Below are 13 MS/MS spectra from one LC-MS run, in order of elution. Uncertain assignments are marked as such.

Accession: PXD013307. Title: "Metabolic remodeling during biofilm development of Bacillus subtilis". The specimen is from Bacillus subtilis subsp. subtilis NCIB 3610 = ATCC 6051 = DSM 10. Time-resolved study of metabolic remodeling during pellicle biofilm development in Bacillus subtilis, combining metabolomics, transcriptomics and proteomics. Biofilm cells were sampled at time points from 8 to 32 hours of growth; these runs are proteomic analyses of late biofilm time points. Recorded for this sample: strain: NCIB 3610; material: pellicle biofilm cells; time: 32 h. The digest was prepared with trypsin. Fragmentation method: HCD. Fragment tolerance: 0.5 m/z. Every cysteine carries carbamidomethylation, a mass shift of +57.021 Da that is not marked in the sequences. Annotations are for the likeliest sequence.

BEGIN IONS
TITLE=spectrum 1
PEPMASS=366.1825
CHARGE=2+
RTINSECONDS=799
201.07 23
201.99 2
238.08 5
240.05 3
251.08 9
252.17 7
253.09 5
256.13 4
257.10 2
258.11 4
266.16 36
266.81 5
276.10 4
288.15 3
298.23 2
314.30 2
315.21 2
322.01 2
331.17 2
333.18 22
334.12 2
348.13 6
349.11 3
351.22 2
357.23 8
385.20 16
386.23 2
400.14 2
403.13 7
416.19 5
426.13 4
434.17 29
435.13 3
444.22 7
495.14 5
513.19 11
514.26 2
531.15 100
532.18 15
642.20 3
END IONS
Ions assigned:
201.07  b2
258.11  y2-H2O
266.16  y5^2
276.10  y2
333.18  y3
357.23  parent-H2O^2
416.19  y4-H2O
434.17  y4
435.13  y4 13C
513.19  y5-H2O
531.15  y5
532.18  y5 13C
642.20  y6-H2O
Proposed sequence: AEPTGEK (prob. 85%)
PTMs: none | Monoisotopic mass: 730.3497 Da | Precursor error: +1.0 ppm | Source protein: Iron-uptake system-binding protein (feuA, P40409) | Observed mass: 730.350 Da

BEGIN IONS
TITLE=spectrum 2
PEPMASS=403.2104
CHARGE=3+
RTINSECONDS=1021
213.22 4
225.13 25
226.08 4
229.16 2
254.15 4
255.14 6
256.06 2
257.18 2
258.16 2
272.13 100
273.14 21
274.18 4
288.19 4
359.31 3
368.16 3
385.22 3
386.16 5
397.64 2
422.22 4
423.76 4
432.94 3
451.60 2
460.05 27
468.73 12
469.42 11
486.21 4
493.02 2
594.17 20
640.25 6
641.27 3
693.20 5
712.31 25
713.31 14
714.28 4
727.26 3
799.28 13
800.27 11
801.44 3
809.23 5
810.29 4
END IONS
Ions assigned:
225.13  b2
254.15  y2-H2O
255.14  y2-NH3
272.13  y2
468.73  b8^2
Proposed sequence: HSPETLRDPR (prob. 35%)
Observed mass: 1206.609 Da

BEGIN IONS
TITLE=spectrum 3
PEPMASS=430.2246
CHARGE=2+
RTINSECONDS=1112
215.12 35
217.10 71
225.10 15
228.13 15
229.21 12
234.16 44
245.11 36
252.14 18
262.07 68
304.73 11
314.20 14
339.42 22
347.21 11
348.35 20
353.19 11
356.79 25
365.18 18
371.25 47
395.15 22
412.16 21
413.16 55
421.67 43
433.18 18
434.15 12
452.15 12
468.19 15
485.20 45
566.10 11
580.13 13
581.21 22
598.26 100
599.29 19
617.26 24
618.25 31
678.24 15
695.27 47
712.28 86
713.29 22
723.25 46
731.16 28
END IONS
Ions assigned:
234.16  y2 or a2
262.07  b2
347.21  a3
353.19  y3-H2O
356.79  y6^2
371.25  y3
468.19  y4-NH3
485.20  y4
598.26  y5
599.29  y5 13C
695.27  b6-H2O or y6-NH3
712.28  y6
Proposed sequence: FNLNHSK (prob. 99%)
PTMs: none | Monoisotopic mass: 858.4348 Da | Precursor error: -0.2 ppm | Source protein: Lipoate-protein ligase LplJ (lplJ, O07608) | Observed mass: 858.435 Da

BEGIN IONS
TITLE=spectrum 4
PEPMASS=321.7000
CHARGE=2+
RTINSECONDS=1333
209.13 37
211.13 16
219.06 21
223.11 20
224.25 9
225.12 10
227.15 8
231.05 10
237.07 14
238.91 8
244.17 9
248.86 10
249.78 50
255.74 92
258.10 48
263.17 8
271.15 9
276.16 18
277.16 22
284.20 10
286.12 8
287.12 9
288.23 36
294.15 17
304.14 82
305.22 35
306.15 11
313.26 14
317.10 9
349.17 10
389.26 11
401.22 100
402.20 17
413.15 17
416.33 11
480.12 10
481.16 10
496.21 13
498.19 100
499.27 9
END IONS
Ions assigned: no ion series assigned
Proposed sequence: no reliable match
Observed mass: 641.385 Da

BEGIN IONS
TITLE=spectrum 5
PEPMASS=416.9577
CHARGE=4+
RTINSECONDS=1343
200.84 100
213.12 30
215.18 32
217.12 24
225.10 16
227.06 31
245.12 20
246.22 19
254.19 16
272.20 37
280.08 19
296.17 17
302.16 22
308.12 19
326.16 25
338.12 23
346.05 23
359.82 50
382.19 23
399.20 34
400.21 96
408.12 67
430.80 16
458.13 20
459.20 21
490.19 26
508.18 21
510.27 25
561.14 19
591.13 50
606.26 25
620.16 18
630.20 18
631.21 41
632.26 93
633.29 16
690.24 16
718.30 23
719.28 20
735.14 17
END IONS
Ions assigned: no ion series assigned
Proposed sequence: no reliable match
Observed mass: 1663.802 Da

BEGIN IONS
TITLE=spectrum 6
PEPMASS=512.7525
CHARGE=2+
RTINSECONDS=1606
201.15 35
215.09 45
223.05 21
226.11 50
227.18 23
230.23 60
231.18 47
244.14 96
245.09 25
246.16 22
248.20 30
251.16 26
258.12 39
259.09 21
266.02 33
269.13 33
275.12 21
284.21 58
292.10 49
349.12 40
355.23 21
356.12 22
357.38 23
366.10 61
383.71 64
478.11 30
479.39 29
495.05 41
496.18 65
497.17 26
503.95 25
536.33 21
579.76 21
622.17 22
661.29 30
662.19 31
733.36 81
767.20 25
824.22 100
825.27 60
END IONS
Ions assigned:
201.15  b2
478.11  y4
503.95  parent-H2O^2
622.17  y6
824.22  y8
825.27  y8 13C
Proposed sequence: SLSDGSSIMK (prob. 35%)
Observed mass: 1023.490 Da

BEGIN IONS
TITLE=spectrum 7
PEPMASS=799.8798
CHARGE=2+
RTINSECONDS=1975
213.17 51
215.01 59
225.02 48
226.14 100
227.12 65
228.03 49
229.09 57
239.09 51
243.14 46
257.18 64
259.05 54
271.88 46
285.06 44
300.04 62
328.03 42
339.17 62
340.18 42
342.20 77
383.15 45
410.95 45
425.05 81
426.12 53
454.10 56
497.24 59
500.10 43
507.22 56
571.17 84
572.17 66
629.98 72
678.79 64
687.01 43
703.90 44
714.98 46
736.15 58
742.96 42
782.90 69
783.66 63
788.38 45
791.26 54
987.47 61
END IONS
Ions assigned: no ion series assigned
Proposed sequence: unidentified
Observed mass: 1597.745 Da

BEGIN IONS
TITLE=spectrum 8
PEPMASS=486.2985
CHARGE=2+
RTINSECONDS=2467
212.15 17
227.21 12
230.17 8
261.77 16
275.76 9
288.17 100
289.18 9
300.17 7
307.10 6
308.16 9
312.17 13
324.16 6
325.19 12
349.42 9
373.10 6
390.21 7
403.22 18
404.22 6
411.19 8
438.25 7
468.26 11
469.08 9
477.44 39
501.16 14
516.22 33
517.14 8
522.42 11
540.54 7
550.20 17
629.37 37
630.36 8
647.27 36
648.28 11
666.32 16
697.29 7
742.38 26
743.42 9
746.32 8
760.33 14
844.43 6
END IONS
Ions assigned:
212.15  b2-H2O
230.17  b2
288.17  y2
325.19  b3-H2O
403.22  y3
404.22  y3 13C
438.25  b4-H2O
477.44  parent-H2O^2
516.22  y4
517.14  y4 13C
629.37  y5
630.36  y5 13C
666.32  b6-H2O
742.38  y6
743.42  y6 13C
Proposed sequence: QTIIIDIR (prob. 95%)
PTMs: none | Monoisotopic mass: 970.5811 Da | Precursor error: +1.4 ppm | Source protein: Phage integrase (zpaO, S5DPV4) | Observed mass: 970.582 Da

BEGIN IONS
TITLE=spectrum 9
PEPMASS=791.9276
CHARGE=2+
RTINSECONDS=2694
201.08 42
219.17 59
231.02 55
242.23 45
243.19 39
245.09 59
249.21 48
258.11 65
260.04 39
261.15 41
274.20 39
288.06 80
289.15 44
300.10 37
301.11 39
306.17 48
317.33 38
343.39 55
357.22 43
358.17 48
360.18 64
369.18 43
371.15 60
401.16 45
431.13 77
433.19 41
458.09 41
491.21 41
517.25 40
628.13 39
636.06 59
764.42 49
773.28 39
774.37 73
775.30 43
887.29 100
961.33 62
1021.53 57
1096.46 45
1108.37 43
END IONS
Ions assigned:
258.11  b3
288.06  y2
371.15  b4
401.16  y3
Proposed sequence: AGEIVQVGTPDDILR (prob. 50%)
Observed mass: 1581.841 Da

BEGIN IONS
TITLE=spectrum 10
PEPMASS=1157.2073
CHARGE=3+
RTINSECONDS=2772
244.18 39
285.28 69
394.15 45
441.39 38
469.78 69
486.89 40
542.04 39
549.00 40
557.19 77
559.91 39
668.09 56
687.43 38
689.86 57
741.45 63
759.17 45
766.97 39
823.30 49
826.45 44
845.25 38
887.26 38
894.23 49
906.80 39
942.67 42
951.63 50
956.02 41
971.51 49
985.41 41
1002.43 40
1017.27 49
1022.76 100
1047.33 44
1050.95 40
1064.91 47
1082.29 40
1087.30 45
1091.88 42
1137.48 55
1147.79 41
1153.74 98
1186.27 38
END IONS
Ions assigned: no ion series assigned
Proposed sequence: not identified
Observed mass: 3468.600 Da

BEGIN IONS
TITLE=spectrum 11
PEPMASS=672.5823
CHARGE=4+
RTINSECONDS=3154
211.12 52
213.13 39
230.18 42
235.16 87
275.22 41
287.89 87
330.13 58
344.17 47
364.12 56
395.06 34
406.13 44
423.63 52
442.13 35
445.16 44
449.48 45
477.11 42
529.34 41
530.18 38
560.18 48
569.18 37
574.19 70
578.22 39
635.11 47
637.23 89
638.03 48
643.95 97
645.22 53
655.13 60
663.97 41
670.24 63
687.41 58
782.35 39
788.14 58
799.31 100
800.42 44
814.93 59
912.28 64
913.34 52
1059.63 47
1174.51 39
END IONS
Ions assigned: no ion series assigned
Proposed sequence: no reliable match
Observed mass: 2686.300 Da

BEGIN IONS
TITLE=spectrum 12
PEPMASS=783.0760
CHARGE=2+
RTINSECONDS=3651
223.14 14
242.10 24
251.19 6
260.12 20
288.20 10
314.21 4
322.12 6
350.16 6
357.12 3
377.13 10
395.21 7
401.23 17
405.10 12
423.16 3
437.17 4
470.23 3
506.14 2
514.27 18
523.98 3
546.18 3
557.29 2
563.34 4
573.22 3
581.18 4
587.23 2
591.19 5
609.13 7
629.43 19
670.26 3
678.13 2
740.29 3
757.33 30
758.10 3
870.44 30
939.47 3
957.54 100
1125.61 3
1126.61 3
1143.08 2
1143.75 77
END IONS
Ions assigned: no ion series assigned
Proposed sequence: unknown
Observed mass: 1564.137 Da

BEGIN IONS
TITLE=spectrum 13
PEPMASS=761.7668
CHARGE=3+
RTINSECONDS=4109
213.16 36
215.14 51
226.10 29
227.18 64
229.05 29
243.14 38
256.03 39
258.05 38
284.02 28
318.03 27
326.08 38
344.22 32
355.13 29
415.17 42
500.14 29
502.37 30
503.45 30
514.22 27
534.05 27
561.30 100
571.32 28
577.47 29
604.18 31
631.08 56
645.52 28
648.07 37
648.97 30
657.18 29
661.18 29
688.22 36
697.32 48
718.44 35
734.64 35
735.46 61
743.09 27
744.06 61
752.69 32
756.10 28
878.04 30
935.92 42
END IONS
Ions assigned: no ion series assigned
Proposed sequence: unidentified
Observed mass: 2282.279 Da